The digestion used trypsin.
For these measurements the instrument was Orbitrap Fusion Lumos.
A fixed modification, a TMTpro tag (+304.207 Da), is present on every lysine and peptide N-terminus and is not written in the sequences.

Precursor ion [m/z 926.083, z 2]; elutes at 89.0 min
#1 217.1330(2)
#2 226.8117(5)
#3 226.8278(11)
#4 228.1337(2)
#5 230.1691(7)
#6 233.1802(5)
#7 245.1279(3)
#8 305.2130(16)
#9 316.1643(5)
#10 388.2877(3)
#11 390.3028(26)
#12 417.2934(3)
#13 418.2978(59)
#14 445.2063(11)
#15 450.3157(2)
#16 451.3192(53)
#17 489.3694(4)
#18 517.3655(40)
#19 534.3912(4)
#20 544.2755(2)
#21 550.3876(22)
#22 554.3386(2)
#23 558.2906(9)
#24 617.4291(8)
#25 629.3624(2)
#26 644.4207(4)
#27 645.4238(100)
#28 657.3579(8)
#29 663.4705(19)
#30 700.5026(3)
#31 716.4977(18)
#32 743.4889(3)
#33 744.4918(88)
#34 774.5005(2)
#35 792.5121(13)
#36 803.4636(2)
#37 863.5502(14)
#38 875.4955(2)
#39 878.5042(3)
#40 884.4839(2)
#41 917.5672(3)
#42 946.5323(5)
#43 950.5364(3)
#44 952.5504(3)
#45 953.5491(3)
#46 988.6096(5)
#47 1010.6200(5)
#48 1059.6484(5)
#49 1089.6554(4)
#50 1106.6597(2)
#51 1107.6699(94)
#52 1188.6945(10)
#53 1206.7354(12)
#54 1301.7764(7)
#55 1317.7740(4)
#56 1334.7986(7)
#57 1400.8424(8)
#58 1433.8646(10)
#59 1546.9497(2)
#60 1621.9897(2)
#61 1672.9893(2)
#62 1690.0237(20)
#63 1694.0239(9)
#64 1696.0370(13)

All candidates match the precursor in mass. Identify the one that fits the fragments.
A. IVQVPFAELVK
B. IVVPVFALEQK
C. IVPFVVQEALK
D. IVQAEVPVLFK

Option A: IVQVPFAELVK. b and y ions matched: 20 for A, 6 for B, 6 for C and 8 for D.

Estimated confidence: very high, 99%
Assignments:
b3 645.4238
y7 1107.6699
b4 744.4918
b1 418.2978
y1 451.3192
b2 517.3655
a1 390.3028
y2 550.3876
y3 663.4705
a4 716.4977
whole tag 305.2130
y5 863.5502
y4 792.5121
y8 1206.7354
int PFAE 445.2063
y10 1433.8646
b8 1188.6945
int PFAEL 558.2906
int PFAELV 657.3579
a3 617.4291
b10 1400.8424
y9 1334.7986
b9 1301.7764
b7 1059.6484
b6 988.6096
y6 1010.6200
int PFA 316.1643
y9-NH3 1317.7740
y7-H2O 1089.6554
a2 489.3694
parent-NH3++ 917.5672
int PF 245.1279
int PF-CO 217.1330
y4-H2O 774.5005
y7++ 554.3386
int VQ 228.1337